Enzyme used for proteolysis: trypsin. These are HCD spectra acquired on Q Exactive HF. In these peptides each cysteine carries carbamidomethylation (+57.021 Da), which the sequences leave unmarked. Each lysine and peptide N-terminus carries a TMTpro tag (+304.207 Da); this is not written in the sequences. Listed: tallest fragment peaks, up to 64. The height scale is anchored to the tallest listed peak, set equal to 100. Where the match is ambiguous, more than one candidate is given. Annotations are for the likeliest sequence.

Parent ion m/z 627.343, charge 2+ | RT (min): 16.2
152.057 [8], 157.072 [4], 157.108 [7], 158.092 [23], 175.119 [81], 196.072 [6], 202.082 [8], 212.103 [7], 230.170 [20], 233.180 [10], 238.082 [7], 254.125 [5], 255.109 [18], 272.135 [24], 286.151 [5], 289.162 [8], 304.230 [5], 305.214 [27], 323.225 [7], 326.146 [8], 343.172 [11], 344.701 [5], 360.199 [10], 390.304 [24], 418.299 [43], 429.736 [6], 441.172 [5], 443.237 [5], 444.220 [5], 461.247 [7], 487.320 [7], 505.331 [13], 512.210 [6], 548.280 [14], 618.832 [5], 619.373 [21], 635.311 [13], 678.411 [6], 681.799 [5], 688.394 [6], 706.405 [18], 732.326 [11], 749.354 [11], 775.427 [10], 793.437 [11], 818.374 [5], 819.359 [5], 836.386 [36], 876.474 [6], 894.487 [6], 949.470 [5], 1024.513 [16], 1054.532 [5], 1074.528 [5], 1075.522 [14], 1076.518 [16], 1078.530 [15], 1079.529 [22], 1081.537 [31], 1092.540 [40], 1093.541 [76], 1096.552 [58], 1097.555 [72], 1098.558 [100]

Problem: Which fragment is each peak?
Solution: {"175.119": "y1", "289.162": "y2", "360.199": "y3", "461.247": "y4", "548.280": "y5", "635.311": "y6", "749.354": "y7", "836.386": "y8", "418.299": "b1", "505.331": "b2", "619.373": "b3", "706.405": "b4", "793.437": "b5", "894.487": "b6", "157.108": "y1-H2O", "158.092": "y1-NH3", "272.135": "y2-NH3", "343.172": "y3-NH3", "443.237": "y4-H2O", "444.220": "y4-NH3", "732.326": "y7-NH3", "818.374": "y8-H2O", "819.359": "y8-NH3", "487.320": "b2-H2O", "688.394": "b4-H2O", "775.427": "b5-H2O", "876.474": "b6-H2O", "390.304": "a1", "678.411": "a4", "618.832": "prec-NH3++", "202.082": "internal SN", "305.214": "cleaved tag"}

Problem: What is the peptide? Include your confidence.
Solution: ISNSSTANR - 99%

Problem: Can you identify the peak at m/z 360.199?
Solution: The peak at m/z 360.199 is assigned to y3, which represents the last 3 residues (ANR), charge 1+.